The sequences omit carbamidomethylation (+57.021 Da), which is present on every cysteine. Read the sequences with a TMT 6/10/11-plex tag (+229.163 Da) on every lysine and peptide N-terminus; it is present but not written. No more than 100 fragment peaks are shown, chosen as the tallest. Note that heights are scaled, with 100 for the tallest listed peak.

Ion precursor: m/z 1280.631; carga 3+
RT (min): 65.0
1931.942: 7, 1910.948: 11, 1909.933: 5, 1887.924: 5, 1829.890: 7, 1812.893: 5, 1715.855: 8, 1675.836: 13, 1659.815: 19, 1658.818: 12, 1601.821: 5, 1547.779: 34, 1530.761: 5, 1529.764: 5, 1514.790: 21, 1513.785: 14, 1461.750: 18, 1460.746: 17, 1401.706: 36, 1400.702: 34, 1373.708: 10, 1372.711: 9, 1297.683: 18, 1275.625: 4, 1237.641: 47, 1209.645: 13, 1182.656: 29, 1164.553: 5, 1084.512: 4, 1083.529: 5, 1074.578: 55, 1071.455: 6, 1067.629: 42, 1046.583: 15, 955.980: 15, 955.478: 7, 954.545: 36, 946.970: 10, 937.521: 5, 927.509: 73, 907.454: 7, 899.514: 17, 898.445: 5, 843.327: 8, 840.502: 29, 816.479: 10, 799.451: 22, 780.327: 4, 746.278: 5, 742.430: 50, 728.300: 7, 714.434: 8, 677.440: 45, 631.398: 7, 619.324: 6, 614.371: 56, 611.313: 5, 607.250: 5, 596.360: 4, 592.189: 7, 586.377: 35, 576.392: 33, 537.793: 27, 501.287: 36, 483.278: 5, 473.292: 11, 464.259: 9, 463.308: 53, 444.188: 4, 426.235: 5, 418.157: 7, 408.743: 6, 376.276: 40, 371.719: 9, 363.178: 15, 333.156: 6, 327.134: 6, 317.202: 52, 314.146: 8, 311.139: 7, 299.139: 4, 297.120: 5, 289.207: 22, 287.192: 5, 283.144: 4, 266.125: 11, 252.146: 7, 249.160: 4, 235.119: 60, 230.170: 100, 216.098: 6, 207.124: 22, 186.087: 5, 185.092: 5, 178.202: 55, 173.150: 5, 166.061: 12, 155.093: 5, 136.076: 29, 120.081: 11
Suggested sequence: SPSIQGQFYYISDNTPHQSYDDLNYTLSK
Chance of being right: 99%
Mods: only the fixed ones | Theoretical neutral mass: 3838.8732 Da | Intensity explained: 85% | Bonds covered: 26 of 28 | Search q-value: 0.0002 | Protein: NADPH-dependent 3-keto-steroid reductase Hsd3b5 (Hsd3b5, Q61694) | Location: 246-274 | Species: Mus musculus
Ion assignments: 120.081 imm F, 136.076 imm Y, 185.092 PS internal, 186.087 QG internal, 207.124 PH-CO internal, 216.098 NT internal, 230.170 whole tag, 235.119 PH internal, 266.125 HQ internal, 283.144 FY-CO internal, 289.207 a_1, 299.139 YY-CO internal, 311.139 FY internal, 314.146 QGQ internal, 317.202 b_1, 327.134 YY internal, 333.156 GQF internal, 363.178 PHQ internal, 376.276 y_1, 418.157 SDNT internal, 426.235 PSIQ internal, 463.308 y_2, 473.292 a_3, 483.278 b_3-H2O, 501.287 b_3, 576.392 y_3, 586.377 a_4, 596.360 b_4-H2O, 611.313 PSIQGQ internal, 614.371 b_4, 677.440 y_4, 714.434 a_5, 728.300 PHQSYD internal, 742.430 b_5, 799.451 b_6, 840.502 y_5, 898.445 y_13-NH3^2+, 899.514 a_7, 927.509 b_7, 937.521 y_6-NH3, 946.970 y_14-NH3^2+, 954.545 y_6, 955.478 y_14^2+, 955.980 y_14^2+ iso1, 1046.583 a_8, 1067.629 y_7, 1074.578 b_8, 1182.656 y_8, 1209.645 a_9, 1237.641 b_9, 1297.683 y_9, 1372.711 a_10, 1373.708 a_10 iso1, 1400.702 b_10, 1401.706 b_10 iso1, 1460.746 y_10, 1461.750 y_10 iso1, 1513.785 b_11, 1514.790 b_11 iso1, 1529.764 y_11-H2O, 1530.761 y_11-NH3, 1547.779 y_11, 1658.818 y_12-NH3, 1659.815 y_12-NH3 iso1, 1675.836 y_12, 1715.855 b_13, 1812.893 y_13, 1829.890 b_14, 1909.933 y_14, 1910.948 y_14 iso1

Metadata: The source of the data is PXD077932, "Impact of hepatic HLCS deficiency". The sample was taken from Mus musculus. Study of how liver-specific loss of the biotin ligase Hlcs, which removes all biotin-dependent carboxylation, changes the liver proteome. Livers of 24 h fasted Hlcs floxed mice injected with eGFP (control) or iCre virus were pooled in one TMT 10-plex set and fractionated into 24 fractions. Recorded for this sample: run type: fraction series; material: liver; genotype: Hlcs floxed; time: 24 h fasted; tmt mix: eGFP-injected control and iCre-injected Hlcs liver knockout; fraction: 4. Digest: trypsin. These are HCD spectra acquired on Orbitrap Fusion Lumos.